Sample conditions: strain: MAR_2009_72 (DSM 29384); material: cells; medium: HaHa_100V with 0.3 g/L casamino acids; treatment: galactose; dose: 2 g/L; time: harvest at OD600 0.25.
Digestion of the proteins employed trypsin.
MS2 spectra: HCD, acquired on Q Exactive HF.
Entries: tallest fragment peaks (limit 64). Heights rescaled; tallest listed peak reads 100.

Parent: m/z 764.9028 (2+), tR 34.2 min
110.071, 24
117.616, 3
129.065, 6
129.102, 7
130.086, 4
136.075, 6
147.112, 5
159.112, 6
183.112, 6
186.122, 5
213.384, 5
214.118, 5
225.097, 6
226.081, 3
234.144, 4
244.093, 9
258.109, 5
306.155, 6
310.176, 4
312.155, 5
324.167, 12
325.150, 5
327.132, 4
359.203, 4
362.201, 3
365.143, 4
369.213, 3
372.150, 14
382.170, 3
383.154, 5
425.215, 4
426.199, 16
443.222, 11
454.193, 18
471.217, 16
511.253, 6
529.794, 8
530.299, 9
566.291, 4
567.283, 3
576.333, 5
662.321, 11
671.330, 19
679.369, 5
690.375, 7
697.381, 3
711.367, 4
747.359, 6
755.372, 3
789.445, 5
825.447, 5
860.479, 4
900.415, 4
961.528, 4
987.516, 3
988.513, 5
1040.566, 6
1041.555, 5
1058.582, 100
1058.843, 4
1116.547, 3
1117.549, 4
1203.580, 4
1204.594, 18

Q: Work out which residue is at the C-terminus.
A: Lysine, K.

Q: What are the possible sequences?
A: GAENVPTAVNTIQSK
Conf.: 0.99
Other possibilities: none in contention

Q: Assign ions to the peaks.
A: y1 (147.112), y2 (234.144), y3 (362.201), y5 (576.333), y6 (690.375), y7 (789.445), y8 (860.479), y9 (961.528), y10 (1058.582), y10^2 (529.794), b2 (129.065), b3 (258.109), b4 (372.150), b5 (471.217), y1-H2O (129.102), y1-NH3 (130.086), y10-H2O (1040.566), y10-NH3 (1041.555), b5-NH3 (454.193), a5 (443.222), int. NV-CO (186.122), int. NV (214.118), int. EN-H2O (226.081), int. EN (244.093), int. VPTA (369.213), y10^2 M+1 (530.299)

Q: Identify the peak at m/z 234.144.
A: The peak at m/z 234.144 belongs to y2, i.e. the last 2 residues (SK), charge 1+.